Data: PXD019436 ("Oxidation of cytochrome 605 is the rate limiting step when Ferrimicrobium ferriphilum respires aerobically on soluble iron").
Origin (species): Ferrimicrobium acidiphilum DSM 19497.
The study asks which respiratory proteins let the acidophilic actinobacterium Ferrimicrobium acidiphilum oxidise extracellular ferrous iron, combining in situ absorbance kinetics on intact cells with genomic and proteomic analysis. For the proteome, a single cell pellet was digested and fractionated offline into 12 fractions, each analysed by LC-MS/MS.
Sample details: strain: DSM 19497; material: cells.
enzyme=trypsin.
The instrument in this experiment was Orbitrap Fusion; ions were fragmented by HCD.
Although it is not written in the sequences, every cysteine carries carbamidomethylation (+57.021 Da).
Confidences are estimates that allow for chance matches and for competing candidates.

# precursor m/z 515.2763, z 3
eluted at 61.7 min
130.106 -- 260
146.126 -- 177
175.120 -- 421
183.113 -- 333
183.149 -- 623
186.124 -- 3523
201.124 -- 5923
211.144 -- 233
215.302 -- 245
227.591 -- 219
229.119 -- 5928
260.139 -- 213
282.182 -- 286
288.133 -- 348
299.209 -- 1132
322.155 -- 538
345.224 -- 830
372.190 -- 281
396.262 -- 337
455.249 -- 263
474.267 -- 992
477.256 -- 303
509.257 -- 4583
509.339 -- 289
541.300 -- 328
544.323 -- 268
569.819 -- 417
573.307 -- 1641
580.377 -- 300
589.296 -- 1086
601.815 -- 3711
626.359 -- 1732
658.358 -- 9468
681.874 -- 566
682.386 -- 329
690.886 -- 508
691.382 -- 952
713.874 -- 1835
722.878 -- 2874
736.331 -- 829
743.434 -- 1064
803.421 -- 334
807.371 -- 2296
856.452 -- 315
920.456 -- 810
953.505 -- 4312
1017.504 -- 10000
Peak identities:
ion	m/z
y1	175.120
y3	345.224
y4	474.267
y5	589.296
y6	736.331
y7	807.371
y8	920.456
y9	1017.504
y9++	509.257
y10++	573.307
y11++	601.815
y12++	658.358
y13++	722.878
b2	229.119
y8-CH4SO	856.452
y9-CH4SO	953.505
y9-CH4SO++	477.256
y11-CH4SO++	569.819
y12-CH4SO++	626.359
y13-H2O++	713.874
a2	201.124
PI-CO internal	183.149
GK internal	186.124
PI internal	211.144
PIA internal	282.182
LGK internal	299.209
LGKP internal	396.262
Putative IDs: {"VELGKPIAM[Oxidation]DEGLR": "high, 99%"}
PTMs: oxidation on M9
Theoretical neutral mass: 1542.8076 Da
Precursor error: -0.3 ppm
Matched intensity: 89%
Cleavages seen: 12 of 13
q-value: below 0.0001
Measured neutral mass: 1542.807 Da